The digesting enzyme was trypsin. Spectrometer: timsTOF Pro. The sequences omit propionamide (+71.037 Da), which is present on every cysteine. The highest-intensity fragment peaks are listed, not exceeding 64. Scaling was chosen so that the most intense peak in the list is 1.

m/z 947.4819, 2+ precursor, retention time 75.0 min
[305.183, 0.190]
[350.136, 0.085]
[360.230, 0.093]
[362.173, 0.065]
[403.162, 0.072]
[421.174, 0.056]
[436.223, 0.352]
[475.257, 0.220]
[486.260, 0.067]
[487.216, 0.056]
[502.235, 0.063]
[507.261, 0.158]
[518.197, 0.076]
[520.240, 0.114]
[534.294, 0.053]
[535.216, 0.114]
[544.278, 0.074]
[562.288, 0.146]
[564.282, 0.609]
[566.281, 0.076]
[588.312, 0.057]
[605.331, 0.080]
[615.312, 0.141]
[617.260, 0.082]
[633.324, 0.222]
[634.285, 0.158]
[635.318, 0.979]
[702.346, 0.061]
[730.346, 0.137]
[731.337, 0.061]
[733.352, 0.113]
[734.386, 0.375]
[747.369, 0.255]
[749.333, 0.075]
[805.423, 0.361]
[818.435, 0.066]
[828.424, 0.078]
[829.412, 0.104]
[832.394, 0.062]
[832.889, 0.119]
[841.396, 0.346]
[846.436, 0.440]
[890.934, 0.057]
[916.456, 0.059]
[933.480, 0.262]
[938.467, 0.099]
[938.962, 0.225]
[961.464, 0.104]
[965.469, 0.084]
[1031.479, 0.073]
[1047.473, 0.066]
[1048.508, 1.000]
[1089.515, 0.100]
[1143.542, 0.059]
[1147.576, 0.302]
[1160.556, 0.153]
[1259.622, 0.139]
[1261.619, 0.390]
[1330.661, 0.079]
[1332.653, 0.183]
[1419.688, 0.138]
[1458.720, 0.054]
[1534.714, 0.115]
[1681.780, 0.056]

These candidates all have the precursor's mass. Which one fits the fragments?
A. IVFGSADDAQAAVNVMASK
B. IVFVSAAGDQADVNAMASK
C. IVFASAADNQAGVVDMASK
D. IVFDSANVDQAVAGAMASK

Candidate D.

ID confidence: almost certain
Peak labels:
* 305.183 = y3
* 350.136 = FDS internal
* 360.230 = b3
* 362.173 = VFD internal
* 421.174 = FDSA internal
* 436.223 = y4
* 475.257 = b4
* 507.261 = y5
* 534.294 = a5
* 544.278 = b5-H2O
* 562.288 = b5
* 564.282 = y6
* 605.331 = a6
* 615.312 = b6-H2O
* 633.324 = b6
* 635.318 = y7
* 730.346 = b7-NH3
* 734.386 = y8
* 747.369 = b7
* 805.423 = y9
* 818.435 = a8
* 828.424 = b8-H2O
* 829.412 = b8-NH3
* 832.394 = y17-H2O^2+
* 832.889 = y17-NH3^2+
* 841.396 = y17^2+
* 846.436 = b8
* 890.934 = y18^2+
* 916.456 = y10-NH3
* 933.480 = y10
* 938.467 = prec-H2O^2+
* 938.962 = prec-NH3^2+
* 961.464 = b9
* 1031.479 = y11-NH3
* 1048.508 = y11
* 1089.515 = b10
* 1143.542 = b11-NH3
* 1147.576 = y12
* 1160.556 = b11
* 1259.622 = b12
* 1261.619 = y13
* 1330.661 = b13
* 1332.653 = y14
* 1419.688 = y15
* 1458.720 = b15
* 1534.714 = y16
* 1681.780 = y17